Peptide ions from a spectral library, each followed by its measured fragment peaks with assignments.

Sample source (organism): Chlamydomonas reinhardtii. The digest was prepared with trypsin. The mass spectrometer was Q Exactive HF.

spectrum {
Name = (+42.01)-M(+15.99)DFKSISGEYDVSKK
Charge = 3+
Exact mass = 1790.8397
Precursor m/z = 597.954
102.055	3% = immonium E
110.071	2%
120.081	5% = immonium F
123.081	3%
123.989	2%
129.102	21% = y(1)-H2O+
130.087	6% = y(1)-NH3+
134.993	4%
136.076	10% = immonium Y
147.113	7% = y(1)+
158.094	2%
159.076	2%
165.004	5%
167.056	2%
171.113	2%
173.129	3%
175.119	6%
178.053	12%
185.092	4%
187.072	2%
190.053	12% = b(1)+
192.999	2%
197.129	2%
203.102	2%
210.025	98%
212.021	3%
216.134	11%
226.022	2%
226.508	2%
234.146	2%
236.003	2%
257.928	2%
265.273	3%
272.168	5%
274.102	2%
275.208	8% = y(2)+
288.203	4%
298.175	5%
305.080	7% = b(2)+
314.098	5%
315.156	10%
339.176	14%
362.240	16% = y(3)+
363.685	5%
385.180	5%
391.001	6%
424.146	5%
443.138	7%
461.307	21% = y(4)+
489.334	10%
499.140	7%
526.855	62%
532.252	31%
544.863	28%
546.838	11%
562.875	100%
576.333	18% = y(5)+
580.337	23%
649.277	12%
676.372	13%
739.398	24% = y(6)+
767.371	19%
835.441	38%
880.442	26%
}
Assignment confidence: 99%